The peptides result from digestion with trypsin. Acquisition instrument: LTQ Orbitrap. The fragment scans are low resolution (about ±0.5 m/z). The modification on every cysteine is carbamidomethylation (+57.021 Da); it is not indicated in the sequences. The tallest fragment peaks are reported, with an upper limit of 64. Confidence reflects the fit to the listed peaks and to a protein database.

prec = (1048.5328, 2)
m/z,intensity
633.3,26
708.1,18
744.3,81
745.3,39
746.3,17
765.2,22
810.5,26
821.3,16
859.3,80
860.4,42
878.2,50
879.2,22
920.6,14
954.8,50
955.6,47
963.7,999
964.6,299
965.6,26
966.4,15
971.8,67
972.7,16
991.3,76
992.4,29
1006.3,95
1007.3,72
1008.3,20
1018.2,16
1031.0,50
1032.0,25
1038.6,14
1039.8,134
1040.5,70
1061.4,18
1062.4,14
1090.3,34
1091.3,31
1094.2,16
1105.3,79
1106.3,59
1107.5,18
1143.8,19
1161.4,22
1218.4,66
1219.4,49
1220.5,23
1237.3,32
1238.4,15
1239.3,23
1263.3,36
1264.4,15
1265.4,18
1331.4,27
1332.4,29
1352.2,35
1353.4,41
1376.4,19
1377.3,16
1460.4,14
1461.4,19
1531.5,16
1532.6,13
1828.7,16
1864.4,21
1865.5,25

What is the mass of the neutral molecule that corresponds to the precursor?
2095.051 Da = 2 × (m/z − 1.00728).

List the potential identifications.
GLPPEAAEIIVFDNNFHGR (0.99)

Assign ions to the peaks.
- y6+, 744.3
- y6+ 13C, 745.3
- b8+, 765.2
- y7+, 859.3
- b9+, 878.2
- b9+ 13C, 879.2
- y17++, 963.7
- b10+, 991.3
- b10+ 13C, 992.4
- y8+, 1006.3
- y8+ 13C, 1007.3
- b11+, 1090.3
- y9+, 1105.3
- y9+ 13C, 1106.3
- y10+, 1218.4
- y11+, 1331.4
- y11+ 13C, 1332.4